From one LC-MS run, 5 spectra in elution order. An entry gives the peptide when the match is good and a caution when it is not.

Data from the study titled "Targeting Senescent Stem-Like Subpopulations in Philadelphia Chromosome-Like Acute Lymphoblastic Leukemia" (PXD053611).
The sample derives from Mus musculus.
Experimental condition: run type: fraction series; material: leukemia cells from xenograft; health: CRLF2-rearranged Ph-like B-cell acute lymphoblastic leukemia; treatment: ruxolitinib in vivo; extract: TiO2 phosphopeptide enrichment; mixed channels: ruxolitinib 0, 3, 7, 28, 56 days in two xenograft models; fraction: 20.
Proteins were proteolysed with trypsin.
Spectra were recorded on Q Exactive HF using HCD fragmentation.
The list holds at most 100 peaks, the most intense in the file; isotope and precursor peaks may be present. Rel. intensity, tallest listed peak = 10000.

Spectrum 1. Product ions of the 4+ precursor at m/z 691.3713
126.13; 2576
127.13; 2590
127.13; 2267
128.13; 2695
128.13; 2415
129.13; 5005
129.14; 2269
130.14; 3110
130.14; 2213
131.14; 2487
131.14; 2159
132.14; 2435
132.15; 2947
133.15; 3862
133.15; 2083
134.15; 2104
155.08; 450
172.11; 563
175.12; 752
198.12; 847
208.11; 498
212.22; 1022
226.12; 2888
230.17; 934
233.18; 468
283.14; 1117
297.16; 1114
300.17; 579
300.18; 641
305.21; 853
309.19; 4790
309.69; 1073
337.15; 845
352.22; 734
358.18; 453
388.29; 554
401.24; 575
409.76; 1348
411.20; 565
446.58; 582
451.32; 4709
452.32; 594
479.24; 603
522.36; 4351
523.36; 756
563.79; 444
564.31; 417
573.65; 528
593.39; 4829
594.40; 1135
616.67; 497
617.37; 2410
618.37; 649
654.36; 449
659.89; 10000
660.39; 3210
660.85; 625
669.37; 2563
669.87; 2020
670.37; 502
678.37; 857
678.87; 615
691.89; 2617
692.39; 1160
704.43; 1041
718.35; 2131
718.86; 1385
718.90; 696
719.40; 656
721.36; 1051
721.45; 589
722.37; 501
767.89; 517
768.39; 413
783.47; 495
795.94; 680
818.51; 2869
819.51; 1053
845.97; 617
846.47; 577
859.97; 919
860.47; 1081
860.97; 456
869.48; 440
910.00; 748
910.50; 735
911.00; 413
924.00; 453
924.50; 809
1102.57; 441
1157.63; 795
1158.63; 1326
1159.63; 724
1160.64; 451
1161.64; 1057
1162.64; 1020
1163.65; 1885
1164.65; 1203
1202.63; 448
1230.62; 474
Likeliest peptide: unassigned

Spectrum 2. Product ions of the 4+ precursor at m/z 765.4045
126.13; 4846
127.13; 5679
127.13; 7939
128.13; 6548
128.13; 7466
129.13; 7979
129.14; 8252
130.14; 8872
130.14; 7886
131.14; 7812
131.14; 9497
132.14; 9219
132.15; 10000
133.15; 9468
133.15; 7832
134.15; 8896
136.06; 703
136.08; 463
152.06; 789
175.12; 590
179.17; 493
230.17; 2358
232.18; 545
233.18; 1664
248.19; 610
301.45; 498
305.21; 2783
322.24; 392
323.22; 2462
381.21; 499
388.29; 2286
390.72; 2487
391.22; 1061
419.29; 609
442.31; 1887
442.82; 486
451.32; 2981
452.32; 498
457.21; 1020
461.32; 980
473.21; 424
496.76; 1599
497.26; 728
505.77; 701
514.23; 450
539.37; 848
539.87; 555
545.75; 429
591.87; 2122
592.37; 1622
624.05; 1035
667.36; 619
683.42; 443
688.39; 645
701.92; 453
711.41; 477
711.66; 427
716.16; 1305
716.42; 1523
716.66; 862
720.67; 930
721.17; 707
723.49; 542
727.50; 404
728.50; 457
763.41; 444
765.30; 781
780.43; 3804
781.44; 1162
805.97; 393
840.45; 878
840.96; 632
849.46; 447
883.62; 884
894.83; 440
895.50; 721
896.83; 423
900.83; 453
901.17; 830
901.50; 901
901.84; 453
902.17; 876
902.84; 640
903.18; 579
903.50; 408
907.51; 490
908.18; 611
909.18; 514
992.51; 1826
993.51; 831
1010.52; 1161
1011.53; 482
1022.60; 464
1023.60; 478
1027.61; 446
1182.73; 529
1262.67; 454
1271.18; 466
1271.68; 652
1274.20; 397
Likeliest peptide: no reliable match

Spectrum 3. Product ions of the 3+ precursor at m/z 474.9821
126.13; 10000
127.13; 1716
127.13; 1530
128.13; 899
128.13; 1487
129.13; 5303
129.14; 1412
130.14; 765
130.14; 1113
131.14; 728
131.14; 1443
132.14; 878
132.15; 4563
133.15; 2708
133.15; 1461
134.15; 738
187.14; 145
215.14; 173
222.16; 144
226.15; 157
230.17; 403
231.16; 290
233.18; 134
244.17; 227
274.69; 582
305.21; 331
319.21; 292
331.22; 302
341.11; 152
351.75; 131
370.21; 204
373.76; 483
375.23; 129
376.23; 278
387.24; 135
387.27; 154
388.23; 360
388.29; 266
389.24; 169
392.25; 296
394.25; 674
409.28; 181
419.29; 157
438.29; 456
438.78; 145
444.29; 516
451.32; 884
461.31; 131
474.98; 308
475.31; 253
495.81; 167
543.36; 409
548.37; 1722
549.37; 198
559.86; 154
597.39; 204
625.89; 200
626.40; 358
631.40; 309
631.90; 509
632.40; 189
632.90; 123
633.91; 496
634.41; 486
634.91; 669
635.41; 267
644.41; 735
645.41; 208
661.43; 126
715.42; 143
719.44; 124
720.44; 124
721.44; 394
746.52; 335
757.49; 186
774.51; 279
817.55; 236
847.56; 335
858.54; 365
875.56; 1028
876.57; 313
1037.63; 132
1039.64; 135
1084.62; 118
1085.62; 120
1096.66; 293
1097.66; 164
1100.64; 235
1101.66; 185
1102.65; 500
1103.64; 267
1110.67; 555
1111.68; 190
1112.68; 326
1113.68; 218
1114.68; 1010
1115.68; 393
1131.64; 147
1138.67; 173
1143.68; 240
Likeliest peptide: none found

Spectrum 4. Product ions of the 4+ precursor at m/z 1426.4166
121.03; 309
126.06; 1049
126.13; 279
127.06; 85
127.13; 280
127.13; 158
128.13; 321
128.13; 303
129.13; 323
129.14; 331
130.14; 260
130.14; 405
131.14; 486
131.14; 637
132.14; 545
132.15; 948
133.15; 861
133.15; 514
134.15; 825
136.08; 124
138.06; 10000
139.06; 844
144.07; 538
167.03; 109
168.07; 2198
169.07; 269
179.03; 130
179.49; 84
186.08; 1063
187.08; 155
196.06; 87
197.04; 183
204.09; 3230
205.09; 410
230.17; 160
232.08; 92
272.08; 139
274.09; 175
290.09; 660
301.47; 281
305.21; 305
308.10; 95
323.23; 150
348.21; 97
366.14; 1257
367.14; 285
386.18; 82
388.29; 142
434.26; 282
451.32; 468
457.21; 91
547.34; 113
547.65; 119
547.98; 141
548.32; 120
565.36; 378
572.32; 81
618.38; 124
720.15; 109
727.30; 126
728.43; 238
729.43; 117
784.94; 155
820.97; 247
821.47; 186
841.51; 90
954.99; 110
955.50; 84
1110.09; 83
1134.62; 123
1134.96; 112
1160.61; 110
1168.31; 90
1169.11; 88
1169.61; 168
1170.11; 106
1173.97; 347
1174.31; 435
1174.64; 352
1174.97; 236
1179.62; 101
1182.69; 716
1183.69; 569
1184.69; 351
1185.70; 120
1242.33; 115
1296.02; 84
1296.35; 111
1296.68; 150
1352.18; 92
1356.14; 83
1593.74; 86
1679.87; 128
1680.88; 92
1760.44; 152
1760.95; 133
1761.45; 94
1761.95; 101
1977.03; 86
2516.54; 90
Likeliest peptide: unidentified

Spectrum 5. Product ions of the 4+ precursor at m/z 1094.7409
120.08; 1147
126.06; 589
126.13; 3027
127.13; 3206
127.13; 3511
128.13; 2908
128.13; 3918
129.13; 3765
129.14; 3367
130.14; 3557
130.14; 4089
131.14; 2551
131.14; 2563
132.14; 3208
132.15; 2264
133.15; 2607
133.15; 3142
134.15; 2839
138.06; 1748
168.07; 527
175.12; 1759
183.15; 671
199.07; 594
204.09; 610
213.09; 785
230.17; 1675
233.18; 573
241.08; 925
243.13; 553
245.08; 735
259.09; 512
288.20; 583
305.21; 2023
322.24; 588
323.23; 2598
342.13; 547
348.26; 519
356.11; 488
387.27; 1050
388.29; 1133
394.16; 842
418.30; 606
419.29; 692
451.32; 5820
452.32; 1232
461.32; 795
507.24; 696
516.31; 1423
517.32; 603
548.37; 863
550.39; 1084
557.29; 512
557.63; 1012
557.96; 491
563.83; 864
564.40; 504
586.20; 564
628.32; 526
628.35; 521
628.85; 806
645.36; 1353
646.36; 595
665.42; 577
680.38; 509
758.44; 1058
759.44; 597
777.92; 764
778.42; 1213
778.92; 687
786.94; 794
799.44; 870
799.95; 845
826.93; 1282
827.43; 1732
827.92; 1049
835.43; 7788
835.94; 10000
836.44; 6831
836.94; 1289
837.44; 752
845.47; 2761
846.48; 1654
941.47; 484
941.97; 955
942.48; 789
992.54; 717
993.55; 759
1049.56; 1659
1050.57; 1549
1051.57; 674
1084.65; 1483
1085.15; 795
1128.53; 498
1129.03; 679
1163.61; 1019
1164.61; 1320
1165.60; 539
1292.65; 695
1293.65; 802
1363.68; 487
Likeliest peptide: no reliable match